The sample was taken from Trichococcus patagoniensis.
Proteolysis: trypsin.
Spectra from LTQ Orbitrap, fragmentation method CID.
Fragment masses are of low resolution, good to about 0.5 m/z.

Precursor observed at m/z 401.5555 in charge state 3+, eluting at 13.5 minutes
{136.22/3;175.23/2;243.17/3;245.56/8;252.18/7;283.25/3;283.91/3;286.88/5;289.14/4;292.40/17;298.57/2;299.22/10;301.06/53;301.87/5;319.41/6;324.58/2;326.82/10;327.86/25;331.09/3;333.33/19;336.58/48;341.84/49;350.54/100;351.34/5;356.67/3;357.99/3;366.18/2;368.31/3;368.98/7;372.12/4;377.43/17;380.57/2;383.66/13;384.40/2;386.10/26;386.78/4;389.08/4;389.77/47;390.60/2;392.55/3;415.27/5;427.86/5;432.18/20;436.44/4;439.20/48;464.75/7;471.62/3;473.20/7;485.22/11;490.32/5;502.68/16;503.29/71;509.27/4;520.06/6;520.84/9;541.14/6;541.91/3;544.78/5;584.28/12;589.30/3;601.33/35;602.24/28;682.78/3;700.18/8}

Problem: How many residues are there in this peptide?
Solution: 11 residues long.

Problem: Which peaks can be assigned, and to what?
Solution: 301.06 b5^2; 331.09 y3; 341.84 b6-18^2; 350.54 b6^2; 357.99 b3; 386.10 b7^2; 432.18 y4; 473.20 b4; 485.22 y5-18; 503.29 y5; 584.28 y6-18 or b5-17; 601.33 b5; 700.18 b6

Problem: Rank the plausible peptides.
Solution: {"SRNDQVATALK": 0.99}

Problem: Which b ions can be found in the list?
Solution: b3, b4, b5, b6 and b7.